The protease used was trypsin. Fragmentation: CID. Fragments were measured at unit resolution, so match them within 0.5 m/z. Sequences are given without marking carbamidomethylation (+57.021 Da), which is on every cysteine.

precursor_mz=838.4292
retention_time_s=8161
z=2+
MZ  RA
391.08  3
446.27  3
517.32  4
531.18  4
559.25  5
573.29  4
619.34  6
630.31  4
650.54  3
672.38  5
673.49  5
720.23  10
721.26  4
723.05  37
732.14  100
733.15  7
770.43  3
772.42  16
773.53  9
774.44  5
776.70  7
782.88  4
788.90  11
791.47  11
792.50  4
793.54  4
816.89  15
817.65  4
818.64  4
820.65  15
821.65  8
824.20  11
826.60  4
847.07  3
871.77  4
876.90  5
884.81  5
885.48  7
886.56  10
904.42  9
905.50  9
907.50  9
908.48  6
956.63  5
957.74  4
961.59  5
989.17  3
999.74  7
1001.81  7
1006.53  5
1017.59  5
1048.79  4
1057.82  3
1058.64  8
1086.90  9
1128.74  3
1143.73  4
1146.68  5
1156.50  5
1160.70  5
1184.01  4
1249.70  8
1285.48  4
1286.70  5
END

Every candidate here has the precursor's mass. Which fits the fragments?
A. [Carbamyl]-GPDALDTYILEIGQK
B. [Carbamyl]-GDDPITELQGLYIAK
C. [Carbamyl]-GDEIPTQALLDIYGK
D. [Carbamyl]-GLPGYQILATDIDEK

D

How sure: highly likely
Fragment assignments:
- 391.08: y3
- 531.18: b5
- 573.29: y10²⁺
- 619.34: y5
- 720.23: y6
- 721.26: y6 M+1
- 723.05: y13-H2O²⁺
- 732.14: y13²⁺
- 772.42: b7
- 773.53: b7 M+1
- 788.90: y14²⁺
- 791.47: y7
- 792.50: y7 M+1
- 885.48: b8
- 886.56: y8-H2O
- 904.42: y8
- 956.63: b9
- 957.74: b9 M+1
- 1017.59: y9